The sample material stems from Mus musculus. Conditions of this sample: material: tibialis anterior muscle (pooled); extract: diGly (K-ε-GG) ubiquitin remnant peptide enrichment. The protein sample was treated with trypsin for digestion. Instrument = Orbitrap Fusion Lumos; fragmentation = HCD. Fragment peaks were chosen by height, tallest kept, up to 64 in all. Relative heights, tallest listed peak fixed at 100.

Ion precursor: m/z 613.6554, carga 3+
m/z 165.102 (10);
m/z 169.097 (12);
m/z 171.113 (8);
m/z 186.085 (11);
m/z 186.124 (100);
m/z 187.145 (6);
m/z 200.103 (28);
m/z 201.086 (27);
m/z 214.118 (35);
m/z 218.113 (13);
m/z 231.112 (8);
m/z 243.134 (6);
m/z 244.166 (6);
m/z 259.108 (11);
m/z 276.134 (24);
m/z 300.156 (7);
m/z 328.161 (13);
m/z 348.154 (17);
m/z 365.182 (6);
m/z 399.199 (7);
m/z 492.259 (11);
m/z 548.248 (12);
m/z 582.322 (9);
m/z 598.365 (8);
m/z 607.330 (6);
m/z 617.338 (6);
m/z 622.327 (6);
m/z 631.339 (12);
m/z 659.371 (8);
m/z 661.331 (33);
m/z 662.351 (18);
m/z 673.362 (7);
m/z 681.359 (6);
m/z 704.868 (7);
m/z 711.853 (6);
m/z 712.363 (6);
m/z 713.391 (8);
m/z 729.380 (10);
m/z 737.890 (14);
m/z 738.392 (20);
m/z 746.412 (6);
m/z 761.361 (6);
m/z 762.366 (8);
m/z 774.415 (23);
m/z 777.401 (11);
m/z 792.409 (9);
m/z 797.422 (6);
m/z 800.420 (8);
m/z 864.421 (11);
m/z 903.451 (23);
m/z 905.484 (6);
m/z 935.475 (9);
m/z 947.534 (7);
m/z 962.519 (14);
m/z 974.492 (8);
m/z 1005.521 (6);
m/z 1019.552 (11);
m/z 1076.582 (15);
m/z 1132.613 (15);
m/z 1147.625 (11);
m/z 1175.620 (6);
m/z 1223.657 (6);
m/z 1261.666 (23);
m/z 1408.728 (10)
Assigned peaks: a2 at 186.124 | y2-H2O at 200.103 | y2-NH3 at 201.086 | b2 at 214.118 | y2 at 218.113 | int GLE at 300.156 | b3 at 328.161 | y3-NH3 at 348.154 | y3 at 365.182 | b4 at 399.199 | b13²⁺ at 673.362 | y13-NH3²⁺ at 712.363 | b14-NH3²⁺ at 729.380 | b14²⁺ at 737.890 | b14²⁺ M+1 at 738.392 | y7 at 777.401 | y9 at 947.534 | b9 at 1005.521 | a11 at 1147.625 | b11 at 1175.620
Assignment: NVNAGGHK(+114.04)LGLGLEFQA (very strong)
PTMs: a diglycine remnant of ubiquitin on K8; Chemical formula: C80H127N25O25; Intensity explained: 43%; Bonds covered: 10 of 16; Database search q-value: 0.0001; Protein: Non-selective voltage-gated ion channel VDAC1 (Vdac1, Q60932); Location: 280-296; Organism: Mus musculus; Precursor neutral mass: 1837.944 Da
Likely also present: RFDEILEASDGIM(+15.99)VAR (3+), giving y4 at 492.259 | b4 at 548.248 | b5 at 661.331 | b6 at 774.415 | y8 at 864.421 | b7 at 903.451 | b8 at 974.492